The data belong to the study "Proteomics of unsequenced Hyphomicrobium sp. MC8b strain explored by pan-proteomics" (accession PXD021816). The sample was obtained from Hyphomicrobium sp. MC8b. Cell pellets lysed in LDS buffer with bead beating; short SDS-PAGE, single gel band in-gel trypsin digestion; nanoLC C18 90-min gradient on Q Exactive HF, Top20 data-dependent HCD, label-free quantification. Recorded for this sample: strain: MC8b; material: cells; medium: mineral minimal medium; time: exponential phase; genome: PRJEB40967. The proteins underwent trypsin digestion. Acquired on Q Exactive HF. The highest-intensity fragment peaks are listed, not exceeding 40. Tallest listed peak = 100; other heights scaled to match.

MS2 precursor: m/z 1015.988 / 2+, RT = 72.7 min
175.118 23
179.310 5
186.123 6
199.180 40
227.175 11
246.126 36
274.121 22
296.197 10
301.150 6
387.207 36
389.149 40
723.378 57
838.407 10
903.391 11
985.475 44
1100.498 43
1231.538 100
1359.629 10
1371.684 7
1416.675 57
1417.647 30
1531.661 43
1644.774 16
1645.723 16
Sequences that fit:
1. LIC[Carbamidomethyl]LDGKMN[Deamidated]FDSNALYR: 0.99
Intensity explained: 88%
Cleavages seen: 11 of 16
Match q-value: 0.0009
Fragment annotation:
- 1231.538: y(10)
- 723.378: y(6)
- 1416.675: y(12)
- 985.475: y(8)
- 1100.498: y(9)
- 1531.661: y(13)
- 389.149: int(C[Carbamidomethyl]LD)
- 199.180: a(2)
- 246.126: int(IC[Carbamidomethyl]-28)
- 387.207: b(3)
- 175.118: y(1)
- 274.121: int(IC[Carbamidomethyl])
- 1644.774: y(14)
- 227.175: b(2)
- 1359.629: y(11)
- 838.407: y(7)
- 186.123: int(GK)
- 301.150: int(DGK)